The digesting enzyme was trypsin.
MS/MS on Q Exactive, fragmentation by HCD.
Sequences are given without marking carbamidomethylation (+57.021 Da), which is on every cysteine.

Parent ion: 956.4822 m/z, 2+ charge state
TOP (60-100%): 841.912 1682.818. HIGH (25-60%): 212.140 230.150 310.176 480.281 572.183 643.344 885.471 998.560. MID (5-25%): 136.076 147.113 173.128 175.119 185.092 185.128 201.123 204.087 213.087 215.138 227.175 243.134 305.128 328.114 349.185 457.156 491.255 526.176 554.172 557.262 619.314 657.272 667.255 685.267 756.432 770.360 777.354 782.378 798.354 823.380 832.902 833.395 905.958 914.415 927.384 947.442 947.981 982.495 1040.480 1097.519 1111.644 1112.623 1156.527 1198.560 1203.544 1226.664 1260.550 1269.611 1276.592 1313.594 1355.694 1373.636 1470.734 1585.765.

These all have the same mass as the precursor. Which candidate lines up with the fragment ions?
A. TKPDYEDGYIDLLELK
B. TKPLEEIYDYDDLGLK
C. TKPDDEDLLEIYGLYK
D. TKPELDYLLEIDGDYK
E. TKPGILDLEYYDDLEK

Choose C, TKPDDEDLLEIYGLYK. Matched ions (b and y): 7 for A, 6 for B, 20 for C, 7 for D and 6 for E.

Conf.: very high
Assignments:
1682.818	y14
841.912	y14²⁺
230.150	b2
643.344	y5
310.176	y2
885.471	y7
998.560	y8
572.183	PDDED internal
480.281	y4
212.140	b2-H2O
457.156	PDDE internal
756.432	y6
328.114	PDD internal
1111.644	y9
136.076	imm. Y
147.113	y1
1226.664	y10
213.087	PD internal
1585.765	y13
1470.734	y12
685.267	PDDEDL internal
1355.694	y11
905.958	y15²⁺
243.134	LE internal
215.138	LE-CO internal
1269.611	b11
833.395	y14-NH3²⁺
1156.527	b10
557.262	b5
914.415	b8
185.092	PD-CO internal
227.175	LL internal
947.981	p-NH3²⁺
832.902	y14-H2O²⁺